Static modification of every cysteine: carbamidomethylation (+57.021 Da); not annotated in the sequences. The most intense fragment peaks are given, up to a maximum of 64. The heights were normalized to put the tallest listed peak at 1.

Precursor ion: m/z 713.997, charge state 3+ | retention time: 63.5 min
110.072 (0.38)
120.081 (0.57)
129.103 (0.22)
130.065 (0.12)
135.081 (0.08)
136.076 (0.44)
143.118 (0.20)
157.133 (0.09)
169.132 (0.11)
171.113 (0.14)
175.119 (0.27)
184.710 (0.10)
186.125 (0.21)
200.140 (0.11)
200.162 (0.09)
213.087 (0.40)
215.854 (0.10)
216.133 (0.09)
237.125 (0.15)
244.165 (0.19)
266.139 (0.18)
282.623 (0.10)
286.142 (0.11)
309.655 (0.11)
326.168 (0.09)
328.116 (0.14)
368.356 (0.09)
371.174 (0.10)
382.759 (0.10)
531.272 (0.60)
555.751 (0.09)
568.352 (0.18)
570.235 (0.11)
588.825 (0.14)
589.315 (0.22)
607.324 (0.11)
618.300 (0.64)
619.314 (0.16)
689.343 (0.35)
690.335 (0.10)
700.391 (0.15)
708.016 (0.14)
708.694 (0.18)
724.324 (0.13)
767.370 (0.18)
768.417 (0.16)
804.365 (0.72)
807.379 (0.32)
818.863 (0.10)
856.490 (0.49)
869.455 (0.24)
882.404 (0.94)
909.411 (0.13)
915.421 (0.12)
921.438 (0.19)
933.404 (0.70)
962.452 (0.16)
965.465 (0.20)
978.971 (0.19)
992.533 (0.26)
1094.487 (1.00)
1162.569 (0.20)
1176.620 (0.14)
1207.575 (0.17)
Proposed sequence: LPCPEGLDPDIEDASPVCR 0.99
Modifications: only the fixed ones
Elemental formula: C89H142N24O33S2
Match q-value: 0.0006
Protein's organism: Mus musculus
Neutral mass: 2138.969 Da
Order not fixed by the main ion series: L1-C3, P4-L7, P9-D10, P16-C18
Ion assignments: 175.12 (y1) | 266.14 (y4 2+) | 286.14 (GLD internal) | 309.66 (y5 2+) | 328.12 (DPD internal) | 371.17 (b3) | 531.27 (y4) | 618.30 (y5) | 689.34 (y6) | 767.37 (b7) | 804.37 (y7) | 882.40 (b8) | 933.40 (y8) | 1094.49 (b10) | 1207.58 (b11)

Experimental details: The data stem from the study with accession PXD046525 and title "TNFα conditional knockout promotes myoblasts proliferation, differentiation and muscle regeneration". Sample organism: Mus musculus. The sample: material: primary myoblasts; genotype: floxed control (Tnf flox); time: 2 days differentiation; extract: cytoplasmic protein fraction. Enzymatic digestion was performed using trypsin. Spectra were acquired by HCD fragmentation; the instrument was Orbitrap Exploris 480.